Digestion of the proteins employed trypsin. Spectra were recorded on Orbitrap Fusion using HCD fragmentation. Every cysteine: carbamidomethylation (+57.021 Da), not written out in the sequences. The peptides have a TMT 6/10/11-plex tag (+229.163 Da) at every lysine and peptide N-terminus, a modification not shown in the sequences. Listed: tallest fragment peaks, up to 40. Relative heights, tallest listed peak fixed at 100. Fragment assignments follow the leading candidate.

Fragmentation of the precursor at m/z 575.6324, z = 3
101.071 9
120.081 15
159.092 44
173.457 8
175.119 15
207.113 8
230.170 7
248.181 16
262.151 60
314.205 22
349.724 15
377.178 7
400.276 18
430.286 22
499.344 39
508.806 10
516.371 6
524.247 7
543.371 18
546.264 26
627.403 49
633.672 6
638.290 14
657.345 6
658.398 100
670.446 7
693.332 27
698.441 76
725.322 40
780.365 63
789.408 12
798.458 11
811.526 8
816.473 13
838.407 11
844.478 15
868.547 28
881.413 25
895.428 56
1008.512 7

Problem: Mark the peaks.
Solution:
  658.40 b4
  780.37 y6
  159.09 imm(W)
  693.33 y5
  546.26 y4
  881.41 y7
  430.29 b2
  543.37 b3
  844.48 b5
  120.08 imm(F)
  175.12 y1
  101.07 imm(Q)
  230.17 whole tag

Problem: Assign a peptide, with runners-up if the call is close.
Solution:
#1 SILDWTSFNQER 0.99